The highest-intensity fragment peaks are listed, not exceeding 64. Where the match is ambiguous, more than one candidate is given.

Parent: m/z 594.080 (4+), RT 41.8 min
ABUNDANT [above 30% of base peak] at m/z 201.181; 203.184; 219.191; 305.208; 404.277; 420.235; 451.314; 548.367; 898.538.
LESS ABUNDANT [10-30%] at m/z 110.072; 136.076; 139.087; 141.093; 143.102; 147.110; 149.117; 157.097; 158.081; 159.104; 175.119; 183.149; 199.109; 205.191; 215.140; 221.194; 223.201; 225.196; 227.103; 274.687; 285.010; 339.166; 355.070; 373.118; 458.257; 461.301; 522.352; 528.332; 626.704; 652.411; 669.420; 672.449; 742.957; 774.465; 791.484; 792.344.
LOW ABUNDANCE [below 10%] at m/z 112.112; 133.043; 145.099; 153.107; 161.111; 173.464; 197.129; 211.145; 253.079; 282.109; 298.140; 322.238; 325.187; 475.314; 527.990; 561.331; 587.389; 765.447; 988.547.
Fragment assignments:
133.043 → Imm-C(cam)
175.119 → y1
298.140 → int PEA
373.118 → int PC(+57.02)D
420.235 → b1
527.990 → y12³⁺
672.449 → y6
742.957 → y11²⁺
791.484 → y12²⁺
792.344 → b4
898.538 → y8
Possible peptides: {"(+304.21)-DPC(+57.02)DPPGK(+304.21)PEAIIVTR": "highly likely, 90%"}
Modifications: an iTRAQ 8-plex tag on the N-terminus, carbamidomethylation on C3 and an iTRAQ 8-plex tag on K8; Calculated mass: 2372.2983 Da; Explained intensity: 23%; Bonds covered: 6 of 15; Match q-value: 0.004; Precursor neutral mass: 2372.291 Da; Stretches of unproven order: P2-D4, P6-K8, P9-E10, A11-T15

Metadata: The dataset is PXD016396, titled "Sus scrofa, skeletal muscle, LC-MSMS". Organism: Sus scrofa domesticus. Experimental condition: run type: fraction series; strain: Duroc x Landrace x Large White crossbred; material: longissimus dorsi skeletal muscle; multiplexed diets: control (1.31% lysine), lysine deficiency (0.83% lysine), lysine rescue, pooled reference; fraction: 12. Proteins were digested with trypsin. Instrument: Orbitrap Fusion; fragmentation: HCD.